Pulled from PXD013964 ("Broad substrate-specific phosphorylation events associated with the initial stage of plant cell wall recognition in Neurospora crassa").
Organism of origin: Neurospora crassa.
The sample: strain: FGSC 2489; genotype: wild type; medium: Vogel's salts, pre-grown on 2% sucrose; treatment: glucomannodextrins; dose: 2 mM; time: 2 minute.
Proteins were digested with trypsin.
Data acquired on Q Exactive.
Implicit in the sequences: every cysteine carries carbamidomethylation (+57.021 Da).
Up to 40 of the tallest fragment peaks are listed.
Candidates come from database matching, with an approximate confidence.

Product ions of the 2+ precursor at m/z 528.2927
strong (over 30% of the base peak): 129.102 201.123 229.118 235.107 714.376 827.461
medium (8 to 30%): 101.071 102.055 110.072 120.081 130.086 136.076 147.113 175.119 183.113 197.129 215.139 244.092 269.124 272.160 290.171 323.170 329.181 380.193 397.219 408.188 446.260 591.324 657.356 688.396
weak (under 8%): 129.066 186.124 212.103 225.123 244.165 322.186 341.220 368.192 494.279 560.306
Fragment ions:
  201.12 a2
  229.12 b2
  714.38 y7
  129.10 y1-18
  827.46 y8
  102.06 imm. E
  657.36 y6
  147.11 y1
  446.26 y4
  269.12 internal GPN
  130.09 y1-17
  329.18 y6^2+
  272.16 y2-18
  290.17 y2
  560.31 y5
  212.10 internal PN
  368.19 internal PNGV
Best match: VELGPNGVE(me)K
Conf.: 0.90
Mods: methylation on E9 | Molecular formula: C46H78N12O16 | Calculated monoisotopic mass: 1054.5659 Da | Explained intensity: 61% | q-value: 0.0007 | Protein's organism: Neurospora crassa | Precursor neutral mass: 1054.571 Da | Order not fixed by the main ion series: V1-E2, G7-V8